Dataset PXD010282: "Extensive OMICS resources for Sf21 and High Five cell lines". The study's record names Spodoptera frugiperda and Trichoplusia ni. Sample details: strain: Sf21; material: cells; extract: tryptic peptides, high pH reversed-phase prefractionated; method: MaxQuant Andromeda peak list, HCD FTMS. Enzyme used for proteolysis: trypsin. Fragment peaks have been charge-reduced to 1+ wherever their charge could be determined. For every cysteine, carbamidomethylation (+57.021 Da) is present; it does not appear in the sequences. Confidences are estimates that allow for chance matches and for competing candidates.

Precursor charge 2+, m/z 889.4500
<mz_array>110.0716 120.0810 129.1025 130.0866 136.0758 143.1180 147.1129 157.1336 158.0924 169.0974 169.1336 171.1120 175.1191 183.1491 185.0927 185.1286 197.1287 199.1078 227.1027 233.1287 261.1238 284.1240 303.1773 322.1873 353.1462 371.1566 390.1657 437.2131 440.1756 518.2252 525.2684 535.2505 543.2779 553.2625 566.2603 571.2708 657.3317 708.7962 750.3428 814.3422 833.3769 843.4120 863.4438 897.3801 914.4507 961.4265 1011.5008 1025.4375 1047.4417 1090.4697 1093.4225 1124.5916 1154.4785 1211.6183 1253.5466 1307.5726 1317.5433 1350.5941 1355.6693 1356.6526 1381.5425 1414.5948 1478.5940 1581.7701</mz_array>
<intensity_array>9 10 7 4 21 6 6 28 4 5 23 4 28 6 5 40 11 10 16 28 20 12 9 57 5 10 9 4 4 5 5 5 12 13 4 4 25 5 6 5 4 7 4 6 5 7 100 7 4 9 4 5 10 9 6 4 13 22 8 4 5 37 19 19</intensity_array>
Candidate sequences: {"PVPEGSSLPAWPAAGADR": "99%"}
Modifications: none
Monoisotopic mass: 1776.8795 Da
Mass error: +3.3 ppm
Bond coverage: 9 of 17
Observed mass: 1776.885 Da
Order not shown by the fragments: P1-V2, P3-E4, G5-S6, P12-D17
Ions assigned: 1011.5008: y10; 175.1191: y1; 657.3317: y7; 169.1336: a2; 1581.7701: y16; 284.1240: internal PEG; 197.1287: b2; 371.1566: internal PEGS; 1211.6183: y12; 1355.6693: y14; 843.4120: y8; 1124.5916: y11; 914.4507: y9; 571.2708: internal PEGSSL; 158.0924: y1-NH3